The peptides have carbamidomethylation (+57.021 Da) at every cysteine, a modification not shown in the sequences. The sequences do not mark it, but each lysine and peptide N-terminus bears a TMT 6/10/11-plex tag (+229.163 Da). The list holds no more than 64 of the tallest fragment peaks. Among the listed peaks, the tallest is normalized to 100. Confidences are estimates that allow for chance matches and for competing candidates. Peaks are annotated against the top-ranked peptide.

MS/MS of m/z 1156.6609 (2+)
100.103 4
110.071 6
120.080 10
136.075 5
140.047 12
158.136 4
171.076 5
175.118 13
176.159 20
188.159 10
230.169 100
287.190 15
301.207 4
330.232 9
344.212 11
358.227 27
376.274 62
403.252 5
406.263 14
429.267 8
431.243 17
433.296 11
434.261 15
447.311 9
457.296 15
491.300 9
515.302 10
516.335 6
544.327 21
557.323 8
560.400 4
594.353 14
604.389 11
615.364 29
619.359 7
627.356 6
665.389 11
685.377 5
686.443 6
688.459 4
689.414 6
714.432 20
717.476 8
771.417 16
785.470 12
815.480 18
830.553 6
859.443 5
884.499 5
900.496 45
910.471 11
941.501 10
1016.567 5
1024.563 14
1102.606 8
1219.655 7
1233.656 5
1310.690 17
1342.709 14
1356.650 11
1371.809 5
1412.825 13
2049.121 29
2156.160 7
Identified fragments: [(110.071, "H immonium"), (120.080, "F immonium"), (230.169, "tag ion"), (330.232, "a1"), (358.227, "b1"), (376.274, "y1"), (447.311, "y2"), (457.296, "b2"), (560.400, "y3"), (594.353, "b3"), (665.389, "b4"), (688.459, "y4"), (941.501, "b6"), (1371.809, "y11")]
Proposed peptides:
- QVHAFEPLSSDLAQIAK (prob. 90%)
PTMs: only the fixed ones
Molecular formula: C99[13C]8H172N24[15N]2O30
Share of listed intensity explained: 33%
Backbone bonds with an ion: 9 of 16
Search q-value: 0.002
From protein: Uncharacterized protein (NEMVEDRAFT_v1g221291, A7T2A8)
Position in protein: 72-88
Protein's organism: Nematostella vectensis
Residues the ladder does not order: F5-E6, P7-A13

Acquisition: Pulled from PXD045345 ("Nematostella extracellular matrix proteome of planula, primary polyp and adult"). Sample: Nematostella vectensis. Digestion protease: trypsin. Measurements were performed with Q Exactive as the instrument.